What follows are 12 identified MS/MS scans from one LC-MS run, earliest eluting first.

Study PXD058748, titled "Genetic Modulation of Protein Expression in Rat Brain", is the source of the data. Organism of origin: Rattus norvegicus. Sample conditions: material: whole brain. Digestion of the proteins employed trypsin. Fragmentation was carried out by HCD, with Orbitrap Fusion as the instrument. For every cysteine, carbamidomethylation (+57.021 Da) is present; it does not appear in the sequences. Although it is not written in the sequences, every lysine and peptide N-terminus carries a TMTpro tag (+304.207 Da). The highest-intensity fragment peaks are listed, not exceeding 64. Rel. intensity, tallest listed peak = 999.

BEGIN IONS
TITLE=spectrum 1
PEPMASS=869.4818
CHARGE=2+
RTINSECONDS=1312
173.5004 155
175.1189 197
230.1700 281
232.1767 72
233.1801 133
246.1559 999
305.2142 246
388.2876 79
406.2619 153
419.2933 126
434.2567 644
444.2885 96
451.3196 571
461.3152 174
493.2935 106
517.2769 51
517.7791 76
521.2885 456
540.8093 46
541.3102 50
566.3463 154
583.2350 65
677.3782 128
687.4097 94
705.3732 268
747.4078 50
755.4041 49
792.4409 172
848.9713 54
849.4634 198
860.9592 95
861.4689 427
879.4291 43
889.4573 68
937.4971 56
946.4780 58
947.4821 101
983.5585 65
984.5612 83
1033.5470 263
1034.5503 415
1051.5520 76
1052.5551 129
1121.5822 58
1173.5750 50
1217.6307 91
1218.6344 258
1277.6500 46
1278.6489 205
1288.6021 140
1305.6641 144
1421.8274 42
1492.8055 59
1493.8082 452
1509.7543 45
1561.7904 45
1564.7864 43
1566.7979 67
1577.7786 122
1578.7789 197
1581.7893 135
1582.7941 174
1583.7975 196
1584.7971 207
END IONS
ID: RPEPAQPPISDAR
Conf.: confident
Calculated monoisotopic mass: 1736.9494 Da; Precursor error: -0.2 ppm
Identified fragments: [(175.1189, "y1"), (246.1559, "y2"), (305.2142, "whole tag"), (461.3152, "b1"), (517.2769, "y10-H2O^2"), (540.8093, "b7^2"), (541.3102, "b7^2 isotope"), (687.4097, "b3"), (755.4041, "y7"), (983.5585, "b6"), (1033.5470, "y10-H2O"), (1051.5520, "y10"), (1277.6500, "y12"), (1492.8055, "b11")]
Likely co-fragmented peptide: ESPSPSGPEDK, 2+, precursor 869.46. Ions: y1 451.3196, b2 521.2885, y2 566.3463, b4 705.3732, y4 792.4409, y5 849.4634, b6 889.4573, b7 946.4780, y9 1217.6307

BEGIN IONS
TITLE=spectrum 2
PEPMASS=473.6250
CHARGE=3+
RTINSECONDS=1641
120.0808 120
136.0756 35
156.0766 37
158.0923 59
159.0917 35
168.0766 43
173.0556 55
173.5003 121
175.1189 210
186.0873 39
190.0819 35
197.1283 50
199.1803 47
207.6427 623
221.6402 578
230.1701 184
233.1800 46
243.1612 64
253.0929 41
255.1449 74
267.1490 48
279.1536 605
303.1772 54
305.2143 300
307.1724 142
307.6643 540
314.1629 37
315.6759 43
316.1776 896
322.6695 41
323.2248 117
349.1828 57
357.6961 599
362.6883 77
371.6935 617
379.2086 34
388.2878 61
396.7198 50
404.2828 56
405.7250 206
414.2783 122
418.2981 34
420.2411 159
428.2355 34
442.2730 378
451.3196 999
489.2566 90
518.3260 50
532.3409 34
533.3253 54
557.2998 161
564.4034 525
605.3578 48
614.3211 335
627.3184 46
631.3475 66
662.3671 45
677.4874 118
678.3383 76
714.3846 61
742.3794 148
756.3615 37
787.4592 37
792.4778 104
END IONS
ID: HDGQLLK
Conf.: confident
Calculated monoisotopic mass: 1417.8538 Da; Precursor error: -0.5 ppm
Identified fragments: [(158.0923, "GQ-CO internal"), (173.0556, "DG internal"), (186.0873, "GQ internal"), (221.6402, "b1^2"), (279.1536, "b2^2"), (305.2143, "whole tag"), (307.6643, "b3^2"), (362.6883, "b4-H2O^2"), (371.6935, "b4^2"), (414.2783, "a1"), (428.2355, "b5^2"), (442.2730, "b1"), (451.3196, "y1"), (557.2998, "b2"), (564.4034, "y2"), (614.3211, "b3"), (677.4874, "y3"), (714.3846, "a4"), (742.3794, "b4")]

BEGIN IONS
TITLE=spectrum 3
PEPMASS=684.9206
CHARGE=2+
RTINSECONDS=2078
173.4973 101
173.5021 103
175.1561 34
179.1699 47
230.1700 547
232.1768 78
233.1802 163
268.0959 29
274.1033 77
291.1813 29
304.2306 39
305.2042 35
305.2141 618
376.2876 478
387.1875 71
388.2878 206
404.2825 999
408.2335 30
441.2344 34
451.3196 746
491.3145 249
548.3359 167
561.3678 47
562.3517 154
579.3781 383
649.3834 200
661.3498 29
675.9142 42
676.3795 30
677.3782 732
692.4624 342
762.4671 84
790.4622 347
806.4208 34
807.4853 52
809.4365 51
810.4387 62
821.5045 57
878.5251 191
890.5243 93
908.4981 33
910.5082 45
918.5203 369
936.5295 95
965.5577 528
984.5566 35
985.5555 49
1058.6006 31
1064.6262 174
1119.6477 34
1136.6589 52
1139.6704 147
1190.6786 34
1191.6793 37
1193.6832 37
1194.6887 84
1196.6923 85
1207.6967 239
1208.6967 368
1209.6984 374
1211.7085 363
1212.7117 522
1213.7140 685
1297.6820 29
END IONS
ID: VSGELQK
Conf.: confident
Calculated monoisotopic mass: 1367.8270 Da; Precursor error: -0.2 ppm
Identified fragments: [(274.1033, "SGE internal"), (305.2141, "whole tag"), (376.2876, "a1"), (387.1875, "SGEL internal"), (404.2825, "b1"), (451.3196, "y1"), (491.3145, "b2"), (548.3359, "b3"), (561.3678, "y2-H2O"), (562.3517, "y2-NH3"), (579.3781, "y2"), (649.3834, "a4"), (675.9142, "precursor-H2O^2"), (677.3782, "b4"), (692.4624, "y3"), (762.4671, "a5"), (790.4622, "b5"), (821.5045, "y4"), (878.5251, "y5"), (890.5243, "a6"), (918.5203, "b6"), (965.5577, "y6")]

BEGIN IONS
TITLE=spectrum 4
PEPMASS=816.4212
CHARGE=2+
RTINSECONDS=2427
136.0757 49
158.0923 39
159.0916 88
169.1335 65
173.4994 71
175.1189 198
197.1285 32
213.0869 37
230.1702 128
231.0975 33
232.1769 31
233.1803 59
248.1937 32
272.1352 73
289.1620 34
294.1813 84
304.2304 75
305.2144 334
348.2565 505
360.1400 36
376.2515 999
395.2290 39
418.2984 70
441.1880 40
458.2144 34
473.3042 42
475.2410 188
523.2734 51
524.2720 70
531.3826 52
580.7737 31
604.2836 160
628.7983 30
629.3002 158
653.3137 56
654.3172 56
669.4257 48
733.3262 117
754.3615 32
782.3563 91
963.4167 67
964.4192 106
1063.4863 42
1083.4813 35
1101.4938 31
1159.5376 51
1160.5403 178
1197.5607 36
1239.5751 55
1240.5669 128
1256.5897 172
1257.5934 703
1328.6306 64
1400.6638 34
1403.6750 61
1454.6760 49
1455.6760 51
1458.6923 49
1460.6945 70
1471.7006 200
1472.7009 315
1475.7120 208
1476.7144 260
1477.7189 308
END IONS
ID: APPVTEEEWNR
Conf.: confident
Calculated monoisotopic mass: 1630.8276 Da; Precursor error: +0.2 ppm
Identified fragments: [(158.0923, "y1-NH3"), (159.0916, "imm(W)"), (175.1189, "y1"), (272.1352, "y2-NH3"), (289.1620, "y2"), (294.1813, "PPV internal"), (305.2144, "whole tag"), (348.2565, "a1"), (360.1400, "TEE internal"), (376.2515, "b1"), (395.2290, "PPVT internal"), (458.2144, "y3-NH3"), (473.3042, "b2"), (475.2410, "y3"), (524.2720, "PPVTE internal"), (604.2836, "y4"), (628.7983, "y10^2"), (653.3137, "PPVTEE internal"), (669.4257, "b4"), (733.3262, "y5"), (963.4167, "y7"), (1159.5376, "y9"), (1239.5751, "y10-NH3"), (1256.5897, "y10")]

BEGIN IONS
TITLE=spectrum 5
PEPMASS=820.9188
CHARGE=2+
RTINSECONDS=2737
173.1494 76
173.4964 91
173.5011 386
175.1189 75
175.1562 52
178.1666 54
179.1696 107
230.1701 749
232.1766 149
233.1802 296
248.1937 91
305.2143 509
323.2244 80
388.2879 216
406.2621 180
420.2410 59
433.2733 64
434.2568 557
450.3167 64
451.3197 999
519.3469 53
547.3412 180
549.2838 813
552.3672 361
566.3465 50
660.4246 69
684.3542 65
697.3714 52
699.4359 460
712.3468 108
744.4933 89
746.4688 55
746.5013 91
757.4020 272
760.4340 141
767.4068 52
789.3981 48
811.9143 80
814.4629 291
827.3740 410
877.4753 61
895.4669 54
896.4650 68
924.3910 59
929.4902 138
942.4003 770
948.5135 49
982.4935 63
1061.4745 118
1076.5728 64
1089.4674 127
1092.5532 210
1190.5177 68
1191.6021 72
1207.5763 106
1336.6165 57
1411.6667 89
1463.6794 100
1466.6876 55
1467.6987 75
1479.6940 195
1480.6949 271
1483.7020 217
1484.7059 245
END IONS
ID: EDYDDFTK
Conf.: confident
Calculated monoisotopic mass: 1639.8227 Da; Precursor error: +0.2 ppm
Identified fragments: [(305.2143, "whole tag"), (406.2621, "a1"), (434.2568, "b1"), (451.3197, "y1"), (549.2838, "b2"), (552.3672, "y2"), (684.3542, "a3"), (699.4359, "y3"), (712.3468, "b3"), (811.9143, "precursor-H2O^2"), (814.4629, "y4"), (827.3740, "b4"), (924.3910, "b5-H2O"), (929.4902, "y5"), (942.4003, "b5"), (1061.4745, "a6"), (1089.4674, "b6"), (1092.5532, "y6"), (1190.5177, "b7"), (1207.5763, "y7")]

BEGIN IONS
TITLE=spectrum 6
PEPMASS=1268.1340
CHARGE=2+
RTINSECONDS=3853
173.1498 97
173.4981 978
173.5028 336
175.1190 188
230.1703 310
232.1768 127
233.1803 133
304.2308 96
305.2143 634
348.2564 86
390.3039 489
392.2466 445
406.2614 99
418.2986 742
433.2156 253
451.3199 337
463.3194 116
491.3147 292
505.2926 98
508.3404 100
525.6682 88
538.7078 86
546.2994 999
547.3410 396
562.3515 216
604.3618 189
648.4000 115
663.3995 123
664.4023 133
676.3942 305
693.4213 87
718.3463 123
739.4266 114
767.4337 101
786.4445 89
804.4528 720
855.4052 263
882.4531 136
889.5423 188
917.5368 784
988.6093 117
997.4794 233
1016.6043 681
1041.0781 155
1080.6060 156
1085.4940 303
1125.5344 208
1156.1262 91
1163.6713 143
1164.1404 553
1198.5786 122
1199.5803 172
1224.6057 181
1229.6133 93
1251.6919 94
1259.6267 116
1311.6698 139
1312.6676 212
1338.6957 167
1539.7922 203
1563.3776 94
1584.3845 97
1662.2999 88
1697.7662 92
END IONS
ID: IEGYDDQVLITEHGDLGNSR
Conf.: confident
Calculated monoisotopic mass: 2534.2574 Da; Precursor error: -1.5 ppm
Identified fragments: [(175.1190, "y1"), (305.2143, "whole tag"), (390.3039, "a1"), (418.2986, "b1"), (433.2156, "y4"), (546.2994, "y5"), (547.3410, "b2"), (604.3618, "b3"), (718.3463, "y7"), (855.4052, "y8"), (882.4531, "b5"), (997.4794, "b6"), (1085.4940, "y10"), (1125.5344, "b7"), (1198.5786, "y11"), (1199.5803, "y11 isotope"), (1224.6057, "b8"), (1259.6267, "precursor-NH3^2"), (1311.6698, "y12"), (1312.6676, "y12 isotope")]

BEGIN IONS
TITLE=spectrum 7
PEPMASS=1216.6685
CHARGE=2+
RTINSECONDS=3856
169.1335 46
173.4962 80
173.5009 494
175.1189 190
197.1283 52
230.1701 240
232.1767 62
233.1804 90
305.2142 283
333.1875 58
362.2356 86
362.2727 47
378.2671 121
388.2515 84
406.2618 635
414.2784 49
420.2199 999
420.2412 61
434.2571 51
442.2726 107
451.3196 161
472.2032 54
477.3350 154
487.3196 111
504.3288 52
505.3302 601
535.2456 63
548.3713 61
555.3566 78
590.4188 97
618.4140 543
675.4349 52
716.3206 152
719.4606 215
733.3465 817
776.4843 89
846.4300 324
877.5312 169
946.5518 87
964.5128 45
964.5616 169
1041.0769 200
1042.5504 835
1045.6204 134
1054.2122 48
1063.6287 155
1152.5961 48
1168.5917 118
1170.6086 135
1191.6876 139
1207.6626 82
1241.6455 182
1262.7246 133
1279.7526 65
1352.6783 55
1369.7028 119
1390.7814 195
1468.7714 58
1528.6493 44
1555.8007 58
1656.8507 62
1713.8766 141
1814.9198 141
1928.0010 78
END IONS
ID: TVLTGTSVQAQPVLPTDSASR
Conf.: confident
Calculated monoisotopic mass: 2431.3243 Da; Precursor error: -0.8 ppm
Identified fragments: [(169.1335, "PV-CO internal"), (175.1189, "y1"), (197.1283, "PV internal"), (305.2142, "whole tag"), (333.1875, "y3"), (378.2671, "a1"), (406.2618, "b1"), (420.2199, "y4"), (472.2032, "PTDSA internal"), (477.3350, "a2"), (487.3196, "b2-H2O"), (505.3302, "b2"), (535.2456, "y5"), (590.4188, "a3"), (618.4140, "b3"), (716.3206, "y7-NH3"), (719.4606, "b4"), (733.3465, "y7"), (776.4843, "b5"), (846.4300, "y8"), (877.5312, "b6"), (946.5518, "b7-H2O"), (964.5128, "y19^2"), (964.5616, "b7"), (1042.5504, "y10"), (1045.6204, "b8-H2O"), (1063.6287, "b8"), (1152.5961, "y11-H2O"), (1170.6086, "y11"), (1191.6876, "b9"), (1207.6626, "precursor-H2O^2"), (1241.6455, "y12"), (1262.7246, "b10"), (1352.6783, "y13-NH3"), (1369.7028, "y13"), (1390.7814, "b11"), (1468.7714, "y14"), (1555.8007, "y15"), (1656.8507, "y16"), (1713.8766, "y17"), (1814.9198, "y18"), (1928.0010, "y19")]

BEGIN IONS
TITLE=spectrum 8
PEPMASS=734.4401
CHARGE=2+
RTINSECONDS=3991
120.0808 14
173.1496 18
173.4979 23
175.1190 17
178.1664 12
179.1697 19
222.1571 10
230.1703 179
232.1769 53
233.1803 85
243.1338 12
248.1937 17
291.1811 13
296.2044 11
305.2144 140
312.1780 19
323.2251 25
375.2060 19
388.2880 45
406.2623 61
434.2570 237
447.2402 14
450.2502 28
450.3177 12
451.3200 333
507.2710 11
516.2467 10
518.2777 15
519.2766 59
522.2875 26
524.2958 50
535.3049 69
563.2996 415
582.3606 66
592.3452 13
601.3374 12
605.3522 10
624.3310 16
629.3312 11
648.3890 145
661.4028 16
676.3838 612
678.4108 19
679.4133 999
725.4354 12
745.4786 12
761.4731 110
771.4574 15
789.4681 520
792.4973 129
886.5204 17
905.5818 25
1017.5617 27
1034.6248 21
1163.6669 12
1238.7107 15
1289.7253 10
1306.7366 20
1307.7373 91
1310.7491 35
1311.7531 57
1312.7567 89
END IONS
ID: EELLPMK
Conf.: confident
Calculated monoisotopic mass: 1466.8664 Da; Precursor error: -0.5 ppm
Identified fragments: [(243.1338, "EL internal"), (305.2144, "whole tag"), (406.2623, "a1"), (434.2570, "b1"), (451.3200, "y1"), (535.3049, "a2"), (563.2996, "b2"), (582.3606, "y2"), (648.3890, "a3"), (661.4028, "y3-H2O"), (676.3838, "b3"), (679.4133, "y3"), (725.4354, "precursor-H2O^2"), (761.4731, "a4"), (771.4574, "b4-H2O"), (789.4681, "b4"), (792.4973, "y4"), (886.5204, "b5"), (905.5818, "y5"), (1017.5617, "b6"), (1034.6248, "y6")]

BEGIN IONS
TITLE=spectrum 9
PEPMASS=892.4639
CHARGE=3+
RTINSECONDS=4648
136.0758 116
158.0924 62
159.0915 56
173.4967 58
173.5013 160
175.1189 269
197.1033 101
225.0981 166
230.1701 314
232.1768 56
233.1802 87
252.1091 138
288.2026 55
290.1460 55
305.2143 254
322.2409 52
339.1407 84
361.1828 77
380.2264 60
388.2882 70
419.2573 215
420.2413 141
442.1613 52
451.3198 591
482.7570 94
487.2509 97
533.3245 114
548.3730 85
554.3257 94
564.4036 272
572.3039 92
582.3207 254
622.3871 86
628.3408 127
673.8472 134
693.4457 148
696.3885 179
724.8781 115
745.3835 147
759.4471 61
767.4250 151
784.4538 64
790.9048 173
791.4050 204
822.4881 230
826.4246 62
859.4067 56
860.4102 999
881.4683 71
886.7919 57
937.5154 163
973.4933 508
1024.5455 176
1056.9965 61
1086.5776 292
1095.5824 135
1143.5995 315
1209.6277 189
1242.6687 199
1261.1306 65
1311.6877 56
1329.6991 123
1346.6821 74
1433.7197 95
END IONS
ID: NYYDILGVSHNASDEELK
Conf.: confident
Calculated monoisotopic mass: 2674.3736 Da; Precursor error: -1.4 ppm
Identified fragments: [(136.0758, "imm(Y)"), (197.1033, "SH-CO internal"), (225.0981, "SH internal"), (252.1091, "HN internal"), (305.2143, "whole tag"), (339.1407, "SHN internal"), (419.2573, "b1"), (442.1613, "YYD internal"), (451.3198, "y1"), (554.3257, "a2"), (564.4036, "y2"), (582.3207, "b2"), (673.8472, "y9^2"), (693.4457, "y3"), (724.8781, "b10-H2O^2"), (745.3835, "b3"), (790.9048, "b11^2"), (791.4050, "b11^2 isotope"), (822.4881, "y4"), (826.4246, "b12^2"), (860.4102, "b4"), (886.7919, "precursor-NH3^3"), (937.5154, "y5"), (973.4933, "b5"), (1024.5455, "y6"), (1086.5776, "b6"), (1095.5824, "y7"), (1143.5995, "b7"), (1209.6277, "y8"), (1242.6687, "b8"), (1311.6877, "b9-H2O"), (1329.6991, "b9"), (1346.6821, "y9"), (1433.7197, "y10")]

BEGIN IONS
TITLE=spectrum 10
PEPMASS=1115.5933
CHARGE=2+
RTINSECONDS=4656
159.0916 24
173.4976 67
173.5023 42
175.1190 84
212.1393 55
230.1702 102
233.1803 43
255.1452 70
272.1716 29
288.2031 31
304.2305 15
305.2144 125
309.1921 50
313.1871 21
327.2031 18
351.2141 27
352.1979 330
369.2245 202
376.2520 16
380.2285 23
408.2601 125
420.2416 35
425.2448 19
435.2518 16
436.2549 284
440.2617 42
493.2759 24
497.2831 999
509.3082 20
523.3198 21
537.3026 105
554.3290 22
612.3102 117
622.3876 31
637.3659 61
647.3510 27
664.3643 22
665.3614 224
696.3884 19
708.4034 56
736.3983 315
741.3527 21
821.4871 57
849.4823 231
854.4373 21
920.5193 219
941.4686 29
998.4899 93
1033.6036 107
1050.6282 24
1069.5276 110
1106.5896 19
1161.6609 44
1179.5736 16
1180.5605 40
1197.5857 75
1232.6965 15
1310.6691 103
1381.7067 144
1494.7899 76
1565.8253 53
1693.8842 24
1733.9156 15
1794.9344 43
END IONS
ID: MTQALALQAGSLEDGAPPR
Conf.: confident
Calculated monoisotopic mass: 2229.1748 Da; Precursor error: -1.2 ppm
Identified fragments: [(175.1190, "y1"), (255.1452, "y2-NH3"), (272.1716, "y2"), (305.2144, "whole tag"), (313.1871, "QAL internal"), (351.2141, "y3-H2O"), (352.1979, "y3-NH3"), (369.2245, "y3"), (408.2601, "a1"), (436.2549, "b1"), (440.2617, "y4"), (497.2831, "y5"), (509.3082, "a2"), (537.3026, "b2"), (612.3102, "y6"), (637.3659, "a3"), (647.3510, "b3-H2O"), (665.3614, "b3"), (708.4034, "a4"), (736.3983, "b4"), (741.3527, "y7"), (821.4871, "a5"), (849.4823, "b5"), (854.4373, "y8"), (920.5193, "b6"), (941.4686, "y9"), (998.4899, "y10"), (1033.6036, "b7"), (1069.5276, "y11"), (1106.5896, "precursor-H2O^2"), (1161.6609, "b8"), (1179.5736, "y12-H2O"), (1180.5605, "y12-NH3"), (1197.5857, "y12"), (1232.6965, "b9"), (1310.6691, "y13"), (1381.7067, "y14"), (1494.7899, "y15"), (1565.8253, "y16"), (1693.8842, "y17"), (1733.9156, "b14"), (1794.9344, "y18")]

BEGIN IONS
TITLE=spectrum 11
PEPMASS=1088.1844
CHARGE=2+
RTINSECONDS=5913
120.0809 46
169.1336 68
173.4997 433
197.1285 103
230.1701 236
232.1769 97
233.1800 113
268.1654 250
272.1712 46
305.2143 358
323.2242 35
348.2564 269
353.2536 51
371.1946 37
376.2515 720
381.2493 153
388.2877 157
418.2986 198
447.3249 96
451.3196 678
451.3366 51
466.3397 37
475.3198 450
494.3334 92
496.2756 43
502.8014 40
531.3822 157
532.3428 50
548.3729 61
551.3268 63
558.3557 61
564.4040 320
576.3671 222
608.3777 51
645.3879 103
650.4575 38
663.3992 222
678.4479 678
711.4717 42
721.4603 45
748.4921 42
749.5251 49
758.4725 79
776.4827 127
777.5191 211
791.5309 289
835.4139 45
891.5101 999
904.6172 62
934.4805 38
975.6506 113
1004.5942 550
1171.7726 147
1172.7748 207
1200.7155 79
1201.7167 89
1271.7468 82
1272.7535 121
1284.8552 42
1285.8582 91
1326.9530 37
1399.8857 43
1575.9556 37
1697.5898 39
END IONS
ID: AVTSLDLPVAIINLK
Conf.: confident
Calculated monoisotopic mass: 2174.3535 Da; Precursor error: +0.3 ppm
Identified fragments: [(169.1336, "PV-CO internal"), (197.1285, "PV internal"), (268.1654, "PVA internal"), (305.2143, "whole tag"), (348.2564, "a1"), (376.2515, "b1"), (381.2493, "LPVA internal"), (447.3249, "a2"), (451.3196, "y1"), (475.3198, "b2"), (494.3334, "PVAII internal"), (548.3729, "a3"), (558.3557, "b3-H2O"), (564.4040, "y2"), (576.3671, "b3"), (608.3777, "PVAIIN internal"), (645.3879, "b4-H2O"), (663.3992, "b4"), (678.4479, "y3"), (748.4921, "a5"), (758.4725, "b5-H2O"), (776.4827, "b5"), (791.5309, "y4"), (891.5101, "b6"), (904.6172, "y5"), (975.6506, "y6"), (1004.5942, "b7"), (1171.7726, "y8"), (1172.7748, "y8 isotope"), (1200.7155, "b9"), (1201.7167, "b9 isotope"), (1271.7468, "b10"), (1272.7535, "b10 isotope"), (1284.8552, "y9"), (1399.8857, "y10")]

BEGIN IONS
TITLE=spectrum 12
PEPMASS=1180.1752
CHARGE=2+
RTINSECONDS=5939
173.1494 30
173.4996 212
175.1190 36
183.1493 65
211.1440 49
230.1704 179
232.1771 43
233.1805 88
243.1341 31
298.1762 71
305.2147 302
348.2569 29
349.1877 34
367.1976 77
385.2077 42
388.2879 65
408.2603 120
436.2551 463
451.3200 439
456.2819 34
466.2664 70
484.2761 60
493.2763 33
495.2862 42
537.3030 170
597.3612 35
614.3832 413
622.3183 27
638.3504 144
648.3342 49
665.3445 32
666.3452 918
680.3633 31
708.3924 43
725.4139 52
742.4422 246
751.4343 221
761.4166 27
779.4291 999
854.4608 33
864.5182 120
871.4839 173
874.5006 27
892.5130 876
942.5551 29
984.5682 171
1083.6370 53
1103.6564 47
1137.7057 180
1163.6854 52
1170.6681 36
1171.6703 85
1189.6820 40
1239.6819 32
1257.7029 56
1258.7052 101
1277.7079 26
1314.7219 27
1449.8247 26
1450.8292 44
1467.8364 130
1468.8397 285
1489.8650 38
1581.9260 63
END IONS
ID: MTELLPLSSVLEQYK
Conf.: confident
Calculated monoisotopic mass: 2358.3366 Da; Precursor error: -0.3 ppm
Identified fragments: [(183.1493, "LP-CO internal"), (211.1440, "LP internal"), (243.1341, "EL internal"), (298.1762, "PLS internal"), (305.2147, "whole tag"), (385.2077, "PLSS internal"), (408.2603, "a1"), (436.2551, "b1"), (451.3200, "y1"), (484.2761, "PLSSV internal"), (537.3030, "b2"), (597.3612, "y2-NH3"), (614.3832, "y2"), (638.3504, "a3"), (648.3342, "b3-H2O"), (666.3452, "b3"), (725.4139, "y3-NH3"), (742.4422, "y3"), (751.4343, "a4"), (761.4166, "b4-H2O"), (779.4291, "b4"), (854.4608, "y4-NH3"), (864.5182, "a5"), (871.4839, "y4"), (874.5006, "b5-H2O"), (892.5130, "b5"), (984.5682, "y5"), (1083.6370, "y6"), (1170.6681, "y7"), (1171.6703, "precursor-NH3^2"), (1189.6820, "b8"), (1239.6819, "y8-H2O"), (1257.7029, "y8"), (1258.7052, "b9-H2O"), (1449.8247, "y10-H2O"), (1450.8292, "y10-H2O isotope"), (1467.8364, "y10")]